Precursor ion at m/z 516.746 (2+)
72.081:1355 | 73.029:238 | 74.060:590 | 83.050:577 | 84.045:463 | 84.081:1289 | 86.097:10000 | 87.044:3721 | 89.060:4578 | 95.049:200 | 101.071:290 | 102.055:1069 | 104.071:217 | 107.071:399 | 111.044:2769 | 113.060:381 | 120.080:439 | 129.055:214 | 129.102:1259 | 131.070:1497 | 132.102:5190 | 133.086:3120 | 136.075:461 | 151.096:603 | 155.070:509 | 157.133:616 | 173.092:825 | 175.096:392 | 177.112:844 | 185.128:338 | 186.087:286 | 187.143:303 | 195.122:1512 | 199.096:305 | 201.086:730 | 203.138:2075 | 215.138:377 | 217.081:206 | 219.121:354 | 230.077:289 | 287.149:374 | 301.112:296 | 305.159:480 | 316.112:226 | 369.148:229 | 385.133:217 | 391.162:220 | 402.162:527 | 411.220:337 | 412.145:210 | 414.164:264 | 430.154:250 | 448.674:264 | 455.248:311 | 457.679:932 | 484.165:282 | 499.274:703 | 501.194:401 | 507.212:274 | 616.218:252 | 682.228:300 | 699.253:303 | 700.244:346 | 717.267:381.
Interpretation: AEDNADTLAL 99%
Modifications: none | Calculated monoisotopic mass: 1031.4771 Da | Cleavages seen: 8 of 9 | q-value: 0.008 | Neutral mass: 1031.477 Da | Order not fixed by the main ion series: A1-E2
Ion assignments: 132.102 is y1, 203.138 is y2, 201.086 is b2, 316.112 is b3, 430.154 is b4, 501.194 is b5, 616.218 is b6, 717.267 is b7, 185.128 is y2-H2O, 412.145 is b4-H2O, 484.165 is b5-NH3, 699.253 is b7-H2O, 700.244 is b7-NH3, 173.092 is a2, 402.162 is a4, 301.112 is internal DNA, 74.060 is imm. T, 84.045 is imm. E-H2O, 86.097 is imm. L/I, 102.055 is imm. E

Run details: Sample from Homo sapiens. Conditions of this sample: material: kidney tumour tissue; clinical group: renal cell carcinoma; extract: HLA class I immunopeptides (W6/32 immunoprecipitation); fraction: 2. The peptides were analyzed without enzymatic digestion. Run on Q Exactive HF.